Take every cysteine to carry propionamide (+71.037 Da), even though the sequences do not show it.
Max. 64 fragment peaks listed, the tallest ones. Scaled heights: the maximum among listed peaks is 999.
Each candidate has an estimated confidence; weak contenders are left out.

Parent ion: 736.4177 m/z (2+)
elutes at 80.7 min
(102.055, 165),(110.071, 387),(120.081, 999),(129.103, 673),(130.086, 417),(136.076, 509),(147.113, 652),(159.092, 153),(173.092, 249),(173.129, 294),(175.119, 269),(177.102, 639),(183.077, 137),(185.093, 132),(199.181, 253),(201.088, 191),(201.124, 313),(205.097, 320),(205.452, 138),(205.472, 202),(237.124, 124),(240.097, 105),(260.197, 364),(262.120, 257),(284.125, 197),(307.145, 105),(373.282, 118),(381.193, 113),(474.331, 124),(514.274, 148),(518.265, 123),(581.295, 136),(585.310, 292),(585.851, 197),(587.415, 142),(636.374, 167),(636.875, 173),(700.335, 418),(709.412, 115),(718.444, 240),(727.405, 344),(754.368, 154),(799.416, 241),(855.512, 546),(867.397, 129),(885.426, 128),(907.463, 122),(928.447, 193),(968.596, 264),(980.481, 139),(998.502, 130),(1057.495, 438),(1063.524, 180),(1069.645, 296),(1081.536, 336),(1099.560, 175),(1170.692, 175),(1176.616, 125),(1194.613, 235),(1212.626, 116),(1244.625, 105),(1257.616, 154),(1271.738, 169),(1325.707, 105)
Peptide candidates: {"EATTTLHMLTLLK": 0.99}
Modifications: none
Elemental formula: C65H114N16O20S
Theoretical neutral mass: 1470.8116 Da
Error: +6.3 ppm
Explained intensity: 50%
Protein match: RRP12-like protein (RRP12, Q5JTH9)
Precursor neutral mass: 1470.821 Da
Order not shown by the fragments: E1-A2
Annotation: 102.055 [a1+], 110.071 [Imm-H], 129.103 [y1-H2O+], 130.086 [y1-NH3+], 147.113 [y1+], 173.092 [a2+], 183.077 [b2-H2O+], 201.088 [b2+], 260.197 [y2+], 284.125 [b3-H2O+], 373.282 [y3+], 474.331 [y4+], 585.851 [y10++], 587.415 [y5+], 636.374 [y11++], 636.875 [y11++ 13C], 718.444 [y6+], 727.405 [precursor-H2O++], 754.368 [b7+], 855.512 [y7+], 867.397 [b8-H2O+], 968.596 [y8+], 980.481 [b9-H2O+], 998.502 [b9+], 1069.645 [y9+], 1081.536 [b10-H2O+], 1099.560 [b10+], 1170.692 [y10+], 1194.613 [b11-H2O+], 1212.626 [b11+], 1271.738 [y11+], 1325.707 [b12+]

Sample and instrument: In terms of species, the sample is from Homo sapiens. Protease for the digest: trypsin. MS2 spectra: HCD, acquired on Q Exactive HF.